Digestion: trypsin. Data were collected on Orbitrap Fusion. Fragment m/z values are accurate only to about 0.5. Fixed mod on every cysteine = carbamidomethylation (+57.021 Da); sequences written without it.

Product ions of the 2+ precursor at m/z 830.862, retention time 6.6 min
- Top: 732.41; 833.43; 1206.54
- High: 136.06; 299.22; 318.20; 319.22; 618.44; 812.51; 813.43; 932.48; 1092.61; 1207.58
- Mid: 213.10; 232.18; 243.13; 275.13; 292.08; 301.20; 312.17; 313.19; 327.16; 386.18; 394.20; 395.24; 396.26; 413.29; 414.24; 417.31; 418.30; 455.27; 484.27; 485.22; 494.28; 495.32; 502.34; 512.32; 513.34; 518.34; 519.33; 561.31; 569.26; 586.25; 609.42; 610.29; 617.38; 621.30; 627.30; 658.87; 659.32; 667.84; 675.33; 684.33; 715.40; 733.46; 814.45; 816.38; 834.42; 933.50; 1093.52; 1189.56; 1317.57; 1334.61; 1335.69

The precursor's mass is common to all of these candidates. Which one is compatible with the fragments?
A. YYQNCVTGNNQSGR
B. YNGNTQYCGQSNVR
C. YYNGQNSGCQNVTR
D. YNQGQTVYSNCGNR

A, YYQNCVTGNNQSGR. Looking at matched b and y ions, we get 15 for A, 0 for B, 8 for C and 1 for D.

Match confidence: 0.99
What each peak is: 232.18 (y2+) | 319.22 (y3+) | 561.31 (y5+) | 675.33 (y6+) | 732.41 (y7+) | 833.43 (y8+) | 417.31 (y8++) | 932.48 (y9+) | 1092.61 (y10+) | 1206.54 (y11+) | 1334.61 (y12+) | 667.84 (y12++) | 327.16 (b2+) | 455.27 (b3+) | 569.26 (b4+) | 301.20 (y3-H2O+) | 715.40 (y7-NH3+) | 816.38 (y8-NH3+) | 1189.56 (y11-NH3+) | 1317.57 (y12-NH3+) | 299.22 (a2+) | 733.46 (y7+ isotope) | 834.42 (y8+ isotope) | 933.50 (y9+ isotope) | 1093.52 (y10+ isotope) | 1207.58 (y11+ isotope) | 1335.69 (y12+ isotope)